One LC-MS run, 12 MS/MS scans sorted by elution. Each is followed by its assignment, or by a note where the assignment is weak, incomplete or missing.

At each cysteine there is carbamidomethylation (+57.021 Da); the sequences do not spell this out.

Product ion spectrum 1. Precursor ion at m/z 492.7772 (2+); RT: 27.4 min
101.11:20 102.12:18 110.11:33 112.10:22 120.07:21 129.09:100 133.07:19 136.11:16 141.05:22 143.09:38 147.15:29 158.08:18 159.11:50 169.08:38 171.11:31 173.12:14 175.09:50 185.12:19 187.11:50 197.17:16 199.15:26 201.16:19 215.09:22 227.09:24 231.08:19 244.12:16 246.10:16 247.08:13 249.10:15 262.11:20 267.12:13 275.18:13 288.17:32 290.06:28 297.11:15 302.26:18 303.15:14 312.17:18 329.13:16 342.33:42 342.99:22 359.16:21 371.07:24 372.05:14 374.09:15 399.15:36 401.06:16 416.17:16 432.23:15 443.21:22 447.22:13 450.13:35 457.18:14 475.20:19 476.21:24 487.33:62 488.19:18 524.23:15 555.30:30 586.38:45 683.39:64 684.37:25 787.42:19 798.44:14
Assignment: GEDPVAIRK
Certainty: 99%
Lower-ranked matches: none
Formula: C42H73N13O14
Cleavages seen: 6 of 8
Protein's organism: Escherichia coli
Neutral mass: 983.540 Da
Residues whose order the peaks leave open: G1-E2, I7-R8
Matched peaks: 129.09: y1-H2O | 683.39: y6 | 487.33: y4 | 187.11: b2 | 159.11: a2 | 586.38: y5 | 342.33: y6++ | 169.08: b2-H2O | 399.15: b4 | 147.15: y1 | 684.37: y6 iso1 | 488.19: y4 iso1 | 416.17: y3 | 798.44: y7

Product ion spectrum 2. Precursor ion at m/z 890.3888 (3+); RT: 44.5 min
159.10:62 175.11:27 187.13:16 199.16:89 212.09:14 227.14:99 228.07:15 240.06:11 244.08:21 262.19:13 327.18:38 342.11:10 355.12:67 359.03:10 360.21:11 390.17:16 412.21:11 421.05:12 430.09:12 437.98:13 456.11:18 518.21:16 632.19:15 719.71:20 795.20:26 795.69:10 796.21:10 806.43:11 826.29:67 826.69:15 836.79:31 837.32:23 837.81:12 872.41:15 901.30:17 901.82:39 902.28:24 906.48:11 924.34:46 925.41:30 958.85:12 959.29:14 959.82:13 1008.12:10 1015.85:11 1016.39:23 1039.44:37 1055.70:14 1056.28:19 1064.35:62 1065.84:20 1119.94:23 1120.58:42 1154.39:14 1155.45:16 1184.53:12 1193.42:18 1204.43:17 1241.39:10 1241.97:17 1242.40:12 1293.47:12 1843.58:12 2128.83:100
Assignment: SVPEQPNDEAYQRDDEYNQQSR via the M+1 peak
Certainty: 98%
Lower-ranked matches: none
Formula: C109H162N34O45
Cleavages seen: 17 of 21
Protein's organism: Escherichia coli
Neutral mass: 2668.145 Da (M+1 peak)
Residues whose order the peaks leave open: S1-V2, E4-Q5, A10-Y11, Q12-R13
Matched peaks: 159.10: a2 | 1064.35: y17++ | 924.34: y7 | 901.82: y14++ | 1039.44: y8 | 836.79: y13++ | 925.41: y7 iso1 | 175.11: y1 | 795.20: y6 | 1016.39: y16++ | 1119.94: y18-NH3++ or y18-H2O++ | 244.08: y2-H2O | 719.71: y11++ | 1193.42: y19++ | 1204.43: b20++ | 1241.97: y20++ | 390.17: y3 | 187.13: b2 | 518.21: y4 | 632.19: y5 | 1154.39: y9 | 959.29: y15++ | 262.19: y2 | 1293.47: y10-NH3 | 806.43: b14-H2O++ | 906.48: y7-H2O

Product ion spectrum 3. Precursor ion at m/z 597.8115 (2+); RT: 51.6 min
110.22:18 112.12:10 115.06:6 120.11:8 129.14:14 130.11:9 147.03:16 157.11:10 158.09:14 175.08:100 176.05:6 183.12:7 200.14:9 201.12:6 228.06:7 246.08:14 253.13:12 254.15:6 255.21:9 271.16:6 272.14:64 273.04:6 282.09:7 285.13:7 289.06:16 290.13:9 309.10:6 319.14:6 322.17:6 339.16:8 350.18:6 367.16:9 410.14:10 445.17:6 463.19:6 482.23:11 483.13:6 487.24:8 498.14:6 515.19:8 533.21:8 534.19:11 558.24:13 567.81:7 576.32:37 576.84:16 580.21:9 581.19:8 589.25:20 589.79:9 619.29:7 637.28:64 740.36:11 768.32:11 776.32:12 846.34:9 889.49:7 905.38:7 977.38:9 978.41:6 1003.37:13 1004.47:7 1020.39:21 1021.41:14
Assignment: [+43.0058]-MNIRPLHDR
Certainty: 75%
Lower-ranked matches: none
Neutral mass: 1193.608 Da
Matched peaks: 175.08: y1 | 637.28: y5 | 272.14: y2-H2O or b2-NH3 | 1020.39: b8 or y8 | 289.06: b2 | 147.03: a1 | 158.09: y1-NH3 | 558.24: b4 | 776.32: y6-NH3 | 768.32: b6 | 740.36: a6 | 157.11: y1-H2O | 410.14: y3-NH3 | 290.13: y2 | 619.29: y5-H2O | 889.49: y7-NH3 | 905.38: b7

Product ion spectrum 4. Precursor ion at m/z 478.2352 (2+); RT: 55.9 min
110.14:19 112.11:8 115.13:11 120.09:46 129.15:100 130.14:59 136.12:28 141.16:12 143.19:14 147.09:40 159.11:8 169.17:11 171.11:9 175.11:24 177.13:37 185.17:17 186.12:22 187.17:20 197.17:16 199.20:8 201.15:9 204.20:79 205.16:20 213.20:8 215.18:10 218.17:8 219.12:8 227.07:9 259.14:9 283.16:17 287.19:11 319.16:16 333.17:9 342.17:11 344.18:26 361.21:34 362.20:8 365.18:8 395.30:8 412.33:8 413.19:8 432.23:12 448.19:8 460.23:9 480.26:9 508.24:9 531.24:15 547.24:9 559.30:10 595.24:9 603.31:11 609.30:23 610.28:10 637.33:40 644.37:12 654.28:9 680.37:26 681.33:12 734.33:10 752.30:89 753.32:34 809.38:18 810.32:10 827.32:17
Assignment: GFRFEDGK
Certainty: 99%
Lower-ranked matches: none
Formula: C43H62N12O13
Cleavages seen: 6 of 7
Protein's organism: Escherichia coli
Neutral mass: 954.456 Da
Residues whose order the peaks leave open: G1-F2
Matched peaks: 129.15: y1-H2O | 752.30: b6 | 204.20: y2 | 120.09: imm. F | 147.09: y1 | 637.33: b5 | 177.13: a2 | 361.21: b3 | 753.32: b6 iso1 | 344.18: b3-NH3 | 186.12: y2-H2O | 205.16: b2 | 809.38: b7 | 319.16: y3 | 734.33: b6-H2O or y6-NH3 | 810.32: b7 iso1 | 333.17: a3 | 508.24: b4 | 595.24: y5 | 362.20: b3 iso1 | 448.19: y4

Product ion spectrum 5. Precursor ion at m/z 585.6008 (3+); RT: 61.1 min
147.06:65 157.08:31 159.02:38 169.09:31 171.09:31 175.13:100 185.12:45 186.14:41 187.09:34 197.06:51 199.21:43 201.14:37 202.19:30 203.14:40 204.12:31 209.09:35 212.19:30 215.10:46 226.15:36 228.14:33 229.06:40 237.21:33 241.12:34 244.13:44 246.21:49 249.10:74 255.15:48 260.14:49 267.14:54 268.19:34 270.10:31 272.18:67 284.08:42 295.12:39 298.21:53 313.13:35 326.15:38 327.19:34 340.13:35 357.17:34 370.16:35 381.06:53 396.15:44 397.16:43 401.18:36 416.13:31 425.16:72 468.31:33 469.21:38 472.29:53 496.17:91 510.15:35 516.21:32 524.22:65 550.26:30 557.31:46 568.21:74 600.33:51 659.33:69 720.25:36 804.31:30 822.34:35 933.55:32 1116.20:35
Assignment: [+43.0058]-ERSPSFGEYYSHPR
Certainty: 50%
Lower-ranked matches: none
Neutral mass: 1753.781 Da
Matched peaks: 175.13: y1 | 496.17: y4 | 659.33: y5 | 272.18: y2 | 600.33: b5 | 822.34: y6 | 416.13: b3 | 157.08: y1-H2O | 804.31: b7

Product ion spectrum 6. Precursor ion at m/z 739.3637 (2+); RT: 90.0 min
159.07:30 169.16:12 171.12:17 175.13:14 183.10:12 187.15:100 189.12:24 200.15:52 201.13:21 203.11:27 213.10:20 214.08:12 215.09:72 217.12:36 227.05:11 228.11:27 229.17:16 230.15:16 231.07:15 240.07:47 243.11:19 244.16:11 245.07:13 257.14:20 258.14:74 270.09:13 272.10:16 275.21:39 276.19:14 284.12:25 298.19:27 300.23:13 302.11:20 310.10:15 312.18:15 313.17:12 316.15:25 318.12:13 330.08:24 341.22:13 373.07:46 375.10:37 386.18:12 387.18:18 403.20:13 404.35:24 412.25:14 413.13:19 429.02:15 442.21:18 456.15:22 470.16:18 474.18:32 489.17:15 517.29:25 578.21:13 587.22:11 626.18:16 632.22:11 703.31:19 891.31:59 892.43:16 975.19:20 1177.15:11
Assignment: [+43.0058]-DVDTLGMADIEKK
Certainty: 80%
Lower-ranked matches: none
Neutral mass: 1476.713 Da
Matched peaks: 258.14: b2 | 891.31: y8 | 240.07: b2-H2O | 373.07: b3 | 275.21: y2 | 474.18: b4 | 159.07: b1 | 517.29: y4 | 404.35: y3 | 456.15: b4-H2O | 257.14: y2-H2O | 703.31: y6 | 387.18: y3-NH3 | 230.15: a2 | 626.18: b6-H2O | 892.43: y8 iso1 | 632.22: y5 | 587.22: b5

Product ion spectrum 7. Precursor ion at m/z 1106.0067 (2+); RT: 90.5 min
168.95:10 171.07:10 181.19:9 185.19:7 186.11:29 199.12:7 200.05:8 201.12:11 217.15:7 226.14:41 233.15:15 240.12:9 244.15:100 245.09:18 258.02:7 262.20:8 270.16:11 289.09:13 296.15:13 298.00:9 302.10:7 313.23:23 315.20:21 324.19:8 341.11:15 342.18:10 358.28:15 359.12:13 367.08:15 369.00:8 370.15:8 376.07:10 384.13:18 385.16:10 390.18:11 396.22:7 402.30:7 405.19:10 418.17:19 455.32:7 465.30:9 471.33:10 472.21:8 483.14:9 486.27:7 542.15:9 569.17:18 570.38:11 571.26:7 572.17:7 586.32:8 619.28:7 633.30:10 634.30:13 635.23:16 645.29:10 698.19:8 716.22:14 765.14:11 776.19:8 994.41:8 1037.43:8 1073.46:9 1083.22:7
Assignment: ANESAKDMTCQEFIDLNPK
Certainty: 90%
Lower-ranked matches: none
Formula: C92H147N25O34S2
Cleavages seen: 8 of 18
Protein's organism: Escherichia coli
Neutral mass: 2209.999 Da
Residues whose order the peaks leave open: A1-N2, A5-D7, M8-I14, P18-K19
Matched peaks: 244.15: y2 | 226.14: y2-H2O | 186.11: b2 | 315.20: b3 | 384.13: b4-H2O | 358.28: y3 | 716.22: b7 | 471.33: y4 | 586.32: y5 | 455.32: b5-H2O | 402.30: b4

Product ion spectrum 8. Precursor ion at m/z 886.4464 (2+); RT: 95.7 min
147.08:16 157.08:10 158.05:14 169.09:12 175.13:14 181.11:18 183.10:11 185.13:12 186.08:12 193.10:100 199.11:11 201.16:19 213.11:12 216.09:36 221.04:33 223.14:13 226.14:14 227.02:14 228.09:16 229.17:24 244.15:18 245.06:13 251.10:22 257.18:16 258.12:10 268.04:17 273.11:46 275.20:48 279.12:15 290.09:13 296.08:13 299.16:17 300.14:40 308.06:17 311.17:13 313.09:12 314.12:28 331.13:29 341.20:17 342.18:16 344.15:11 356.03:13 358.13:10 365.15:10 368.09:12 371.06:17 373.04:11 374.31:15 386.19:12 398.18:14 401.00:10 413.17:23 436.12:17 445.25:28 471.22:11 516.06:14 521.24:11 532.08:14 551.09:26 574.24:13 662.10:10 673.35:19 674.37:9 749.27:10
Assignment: GYSQDYSNAIVEAVKK
Certainty: 99%
Lower-ranked matches: none
Formula: C78H122N20O27
Cleavages seen: 10 of 15
Protein's organism: Escherichia coli
Neutral mass: 1770.878 Da
Residues whose order the peaks leave open: G1-Y2, Y6-I10
Matched peaks: 193.10: a2 | 275.20: y2 | 221.04: b2 | 445.25: y4 | 551.09: b5 | 673.35: y6 | 436.12: b4 | 308.06: b3 | 147.08: y1 | 257.18: y2-H2O | 374.31: y3 | 574.24: y5 | 290.09: b3-H2O | 674.37: y6 iso1

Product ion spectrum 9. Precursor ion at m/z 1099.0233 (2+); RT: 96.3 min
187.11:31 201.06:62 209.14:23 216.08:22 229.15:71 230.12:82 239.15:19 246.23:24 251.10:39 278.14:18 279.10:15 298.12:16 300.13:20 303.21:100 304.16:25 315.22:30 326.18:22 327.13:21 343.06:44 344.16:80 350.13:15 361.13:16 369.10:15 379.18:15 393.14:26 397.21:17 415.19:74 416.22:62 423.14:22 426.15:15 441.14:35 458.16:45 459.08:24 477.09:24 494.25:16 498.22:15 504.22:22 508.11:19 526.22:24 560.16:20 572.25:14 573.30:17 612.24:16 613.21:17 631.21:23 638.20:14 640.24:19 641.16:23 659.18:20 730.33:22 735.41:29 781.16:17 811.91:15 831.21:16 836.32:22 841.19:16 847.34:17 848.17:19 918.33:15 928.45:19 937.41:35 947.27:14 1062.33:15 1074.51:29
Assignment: [+43.0058]-ADIDYNTSEAHTTYGVIGVK
Certainty: 85%
Lower-ranked matches: none
Formula: C95H145N25O35
Cleavages seen: 9 of 19
Protein's organism: Escherichia coli
Neutral mass: 2196.032 Da
Residues whose order the peaks leave open: A1-D2, Y5-E9, T12-Y14, G15-I17, V19-K20
Matched peaks: 303.21: y3 | 230.12: b2 | 458.16: b4 | 343.06: b3 | 937.41: y9 | 315.22: a3 | 735.41: y7 or b6 | 1074.51: y10 | 246.23: y2 | 836.32: b7 or y8 | 573.30: y11++ | 498.22: y5-NH3 | 572.25: y6

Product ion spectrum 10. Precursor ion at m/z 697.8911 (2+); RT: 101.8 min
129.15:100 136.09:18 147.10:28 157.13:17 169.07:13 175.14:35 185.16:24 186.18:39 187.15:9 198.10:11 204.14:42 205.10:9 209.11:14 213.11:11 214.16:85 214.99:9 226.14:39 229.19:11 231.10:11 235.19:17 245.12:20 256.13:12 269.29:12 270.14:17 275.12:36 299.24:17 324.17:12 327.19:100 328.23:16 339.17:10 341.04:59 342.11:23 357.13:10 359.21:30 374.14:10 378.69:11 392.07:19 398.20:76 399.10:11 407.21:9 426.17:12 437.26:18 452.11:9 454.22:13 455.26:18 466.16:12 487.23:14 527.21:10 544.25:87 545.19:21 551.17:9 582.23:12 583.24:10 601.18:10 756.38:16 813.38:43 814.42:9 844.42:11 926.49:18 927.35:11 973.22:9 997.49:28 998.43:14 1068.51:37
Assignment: [+43.0058]-GIIAALGPDGKPSR
Certainty: 85%
Lower-ranked matches: none
Formula: C60H103N19O19
Cleavages seen: 10 of 13
Protein's organism: Escherichia coli
Neutral mass: 1393.768 Da
Residues whose order the peaks leave open: G1-I2, P8-D9, P12-S13
Matched peaks: 327.19: b3 | 544.25: y5 | 214.16: b2 | 398.20: b4 | 813.38: y8 | 186.18: a2 | 1068.51: y11 | 175.14: y1 | 359.21: y3 | 997.49: y10 | 545.19: y5 iso1 | 245.12: y2-NH3 | 926.49: y9 | 299.24: a3 | 157.13: y1-H2O | 756.38: y7 | 998.43: y10 iso1 | 487.23: y4 | 378.69: y7++ | 399.10: b4 iso1 | 927.35: y9 iso1 | 407.21: y8++ | 814.42: y8 iso1

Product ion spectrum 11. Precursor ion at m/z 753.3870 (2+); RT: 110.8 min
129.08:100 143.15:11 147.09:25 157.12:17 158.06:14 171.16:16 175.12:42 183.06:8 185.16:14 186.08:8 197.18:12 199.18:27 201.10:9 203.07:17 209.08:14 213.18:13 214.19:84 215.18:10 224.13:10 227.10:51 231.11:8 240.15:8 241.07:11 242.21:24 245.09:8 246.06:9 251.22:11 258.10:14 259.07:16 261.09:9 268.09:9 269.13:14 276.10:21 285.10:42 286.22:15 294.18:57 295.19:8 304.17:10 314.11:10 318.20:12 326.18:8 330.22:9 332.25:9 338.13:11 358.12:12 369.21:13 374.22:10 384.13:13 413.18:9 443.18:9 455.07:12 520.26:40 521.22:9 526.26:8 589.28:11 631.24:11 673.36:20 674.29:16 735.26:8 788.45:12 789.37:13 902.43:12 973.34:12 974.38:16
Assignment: [+43.0058]-AVALKEAMEPEFK
Certainty: 70%
Lower-ranked matches: none
Neutral mass: 1504.759 Da
Matched peaks: 129.08: y1-H2O | 214.19: b2 | 294.18: y2 | 285.10: b3 | 520.26: y4 | 147.09: y1 | 631.24: y5-H2O | 521.22: y4 iso1 | 526.26: b5

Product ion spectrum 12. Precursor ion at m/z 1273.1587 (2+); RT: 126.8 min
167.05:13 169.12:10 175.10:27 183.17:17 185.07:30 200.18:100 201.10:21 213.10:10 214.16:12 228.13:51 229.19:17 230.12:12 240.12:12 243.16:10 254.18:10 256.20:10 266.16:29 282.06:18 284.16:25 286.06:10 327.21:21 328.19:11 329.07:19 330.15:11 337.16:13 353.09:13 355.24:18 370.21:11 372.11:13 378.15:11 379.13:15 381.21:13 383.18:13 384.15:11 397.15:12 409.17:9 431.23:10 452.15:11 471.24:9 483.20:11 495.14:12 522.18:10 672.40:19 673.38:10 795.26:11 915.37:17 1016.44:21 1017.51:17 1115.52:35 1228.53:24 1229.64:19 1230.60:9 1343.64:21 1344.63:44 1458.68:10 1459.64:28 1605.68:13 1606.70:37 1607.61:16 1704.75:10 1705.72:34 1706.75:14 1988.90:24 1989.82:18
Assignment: NIVNDPSVVFDDIVTNEQIQKR via the M+2 peak
Certainty: 90%
Lower-ranked matches: none
Formula: C110H179N31O38
Cleavages seen: 13 of 21
Protein's organism: Escherichia coli
Neutral mass: 2544.303 Da (M+2 peak)
Residues whose order the peaks leave open: N1-I2, N4-V8, N16-E17, Q18-I19, Q20-K21
Matched peaks: 200.18: a2 | 228.13: b2 | 1115.52: y9 | 175.10: y1 | 1228.53: y10 | 1343.64: y11 | 327.21: b3 | 1016.44: y8 | 672.40: y5 | 1229.64: y10 iso1 | 915.37: y7 | 1017.51: y8 iso1 | 1605.68: y13 | 1704.75: y14 | 431.23: y3 | 673.38: y5 iso1 | 1458.68: y12 | 286.06: y2-NH3

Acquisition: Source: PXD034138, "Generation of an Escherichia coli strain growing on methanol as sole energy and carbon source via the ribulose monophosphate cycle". The sample comes from Escherichia coli. Sample conditions: material: cells. Digest: trypsin. The experiment used Orbitrap Fusion Lumos as its mass spectrometer. Fragment tolerance: 0.5 m/z.